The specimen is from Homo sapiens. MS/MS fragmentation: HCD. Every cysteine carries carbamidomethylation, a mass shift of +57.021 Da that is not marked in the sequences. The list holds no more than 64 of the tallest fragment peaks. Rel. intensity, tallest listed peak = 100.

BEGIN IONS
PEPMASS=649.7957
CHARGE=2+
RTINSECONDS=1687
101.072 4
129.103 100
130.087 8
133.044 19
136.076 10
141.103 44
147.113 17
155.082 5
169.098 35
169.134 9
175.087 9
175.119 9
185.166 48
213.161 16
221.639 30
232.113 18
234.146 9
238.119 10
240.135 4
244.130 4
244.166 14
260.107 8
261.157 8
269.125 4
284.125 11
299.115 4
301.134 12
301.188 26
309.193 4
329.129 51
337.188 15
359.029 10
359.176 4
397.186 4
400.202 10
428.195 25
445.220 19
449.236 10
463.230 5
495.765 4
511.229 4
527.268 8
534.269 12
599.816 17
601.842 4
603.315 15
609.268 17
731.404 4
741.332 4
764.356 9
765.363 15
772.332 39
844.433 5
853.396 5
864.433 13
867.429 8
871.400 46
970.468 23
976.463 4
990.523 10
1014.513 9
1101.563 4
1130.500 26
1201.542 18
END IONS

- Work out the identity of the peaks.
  [(147.11, "y1 +K"), (234.15, "y2 +S"), (449.24, "y4 +NT"), (609.27, "y5 +C"), (772.33, "y6 +Y"), (871.40, "y7 +V"), (970.47, "y8 +V"), (1130.50, "y9 +C"), (1201.54, "y10 +A"), (169.10, "b2 +PA"), (329.13, "b3 +C"), (428.20, "b4 +V"), (527.27, "b5 +V"), (129.10, "y1-H2O"), (130.09, "y1-NH3"), (853.40, "y7-H2O"), (141.10, "a2"), (301.13, "a3"), (400.20, "a4"), (232.11, "internal CV-CO"), (260.11, "internal CV"), (359.18, "internal CVV"), (133.04, "imm(C(cam))"), (136.08, "imm(Y)")]

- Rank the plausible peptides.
  PACVVYCNTSK
Confidence in the match: very high

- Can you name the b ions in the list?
  b2, b3, b4 and b5.

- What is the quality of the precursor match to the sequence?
  We calculate m/z 649.7970, so the error is -2.0 ppm.

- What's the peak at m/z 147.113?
  It is y1 at m/z 147.113: the last residue (K), charge 1+.

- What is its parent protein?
  Regulator of nonsense transcripts 1 (UPF1, Q92900), residues 131 to 141.